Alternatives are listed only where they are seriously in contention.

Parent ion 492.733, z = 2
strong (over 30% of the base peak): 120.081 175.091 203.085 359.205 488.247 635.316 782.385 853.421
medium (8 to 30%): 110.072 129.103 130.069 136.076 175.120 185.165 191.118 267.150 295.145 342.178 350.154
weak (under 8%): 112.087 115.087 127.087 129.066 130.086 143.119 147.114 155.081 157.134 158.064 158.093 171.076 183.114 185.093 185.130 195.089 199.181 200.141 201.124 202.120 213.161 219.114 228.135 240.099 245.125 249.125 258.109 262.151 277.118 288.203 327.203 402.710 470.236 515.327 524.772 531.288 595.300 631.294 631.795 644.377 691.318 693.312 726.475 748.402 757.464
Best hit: MAFFEPSR
Conf.: secure
Formula: C45H65N11O12S; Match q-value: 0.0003; Observed mass: 983.451 Da
Ion assignments:
112.087  immonium R-NH3
120.081  immonium F
158.093  y1-NH3
175.091  a2
175.120  y1
185.093  int. PS
191.118  int. AF-CO
203.085  b2
219.114  int. AF
245.125  y2-NH3
249.125  int. FE-CO
262.151  y2
267.150  int. FF-CO
277.118  int. FE
295.145  int. FF
342.178  y3-NH3
350.154  b3
359.205  y3
470.236  y4-H2O
488.247  y4
635.316  y5
782.385  y6
853.421  y7

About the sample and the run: The sample was sourced from Triticum aestivum. Sample details: material: protoplasts; genotype: transient expression of TaSGT1-GFP; treatment: bait TaSGT1-GFP; time: 16 h after transfection; extract: immunoprecipitation eluate. Protease used: trypsin. Precursor fragmentation: HCD.